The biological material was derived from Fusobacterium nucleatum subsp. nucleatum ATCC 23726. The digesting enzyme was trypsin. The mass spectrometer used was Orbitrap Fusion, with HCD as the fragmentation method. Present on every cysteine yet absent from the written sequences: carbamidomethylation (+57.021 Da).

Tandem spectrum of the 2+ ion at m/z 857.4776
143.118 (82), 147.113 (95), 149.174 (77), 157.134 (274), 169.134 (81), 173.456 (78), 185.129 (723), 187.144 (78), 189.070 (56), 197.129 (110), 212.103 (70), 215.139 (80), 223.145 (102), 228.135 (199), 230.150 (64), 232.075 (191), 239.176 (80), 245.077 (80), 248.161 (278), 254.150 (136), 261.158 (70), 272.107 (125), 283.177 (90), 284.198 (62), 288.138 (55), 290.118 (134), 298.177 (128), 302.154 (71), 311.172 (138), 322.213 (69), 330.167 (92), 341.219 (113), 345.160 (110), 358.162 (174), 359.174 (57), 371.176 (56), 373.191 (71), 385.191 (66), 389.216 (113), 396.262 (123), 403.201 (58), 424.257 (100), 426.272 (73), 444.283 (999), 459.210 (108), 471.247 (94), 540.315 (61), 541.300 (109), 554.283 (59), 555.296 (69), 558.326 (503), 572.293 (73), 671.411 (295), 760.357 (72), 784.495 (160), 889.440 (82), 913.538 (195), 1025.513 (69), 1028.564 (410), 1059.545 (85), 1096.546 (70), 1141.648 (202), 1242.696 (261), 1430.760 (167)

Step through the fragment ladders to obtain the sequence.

The precursor at m/z 857.4776, charge 2+, has a neutral mass of 1712.941 Da.

Reading the y ions from the C-terminus, with water plus a proton (19.018) as the start:
y1 147.113: +128.095 = K
y2 248.161: +101.048 = T
y4 444.283: +196.122 = maybe P + V; order not shown
y5 558.326: +114.043 = N
y6 671.411: +113.085 = L/I
y7 784.495: +113.084 = L/I
y8 913.538: +129.043 = E
y9 1028.564: +115.026 = D
y10 1141.648: +113.084 = L/I
y11 1242.696: +101.048 = T
y13 1430.760: +188.064 = maybe G + M, or S + T; order not shown
From the final y ion to the full peptide (MH+): 283.19 = an open gap

In the b series, reading runs from the N-terminus and begins at a proton (1.007):
b2 185.129: +184.122 = maybe A + L/I; order not shown
b3 284.198: +99.069 = V
b4 341.219: +57.021 = G

From b 341.219, y 1242.696 and the neutral mass: 131.04 = M

So far the sequence reads [184.122]VGMTLDELLN[196.122]TK, with masses in place of the unread parts. Mass does not tell L from I, so L stands for either.

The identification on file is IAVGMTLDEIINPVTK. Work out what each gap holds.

Gap 184.122 -> IA (184.121)
Gap 196.122 -> PV (196.121)
Whole peptide: calculated 1712.938 Da, measured 1712.941.

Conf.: firm, 99%
Annotated peaks: 147.113 is y1, 157.134 is a2, 169.134 is int. PV-CO, 185.129 is b2, 187.144 is int. TL-CO, 189.070 is int. GM, 197.129 is int. PV, 212.103 is int. NP, 215.139 is int. TL, 228.135 is int. IN, 230.150 is y2-H2O, 245.077 is int. DE, 248.161 is y2, 272.107 is int. GMT-H2O, 284.198 is b3, 288.138 is int. VGM, 290.118 is int. GMT, 298.177 is int. PVT, 311.172 is int. NPV, 330.167 is int. TLD, 341.219 is b4, 358.162 is int. LDE, 359.174 is int. AVGM, 403.201 is int. GMTL, 424.257 is int. INPV, 426.272 is y4-H2O, 444.283 is y4, 459.210 is int. TLDE, 471.247 is int. LDEI, 540.315 is y5-H2O, 541.300 is y5-NH3, 555.296 is b6-H2O, 558.326 is y5, 671.411 is y6, 784.495 is y7, 913.538 is y8, 1028.564 is y9, 1141.648 is y10, 1242.696 is y11, 1430.760 is y13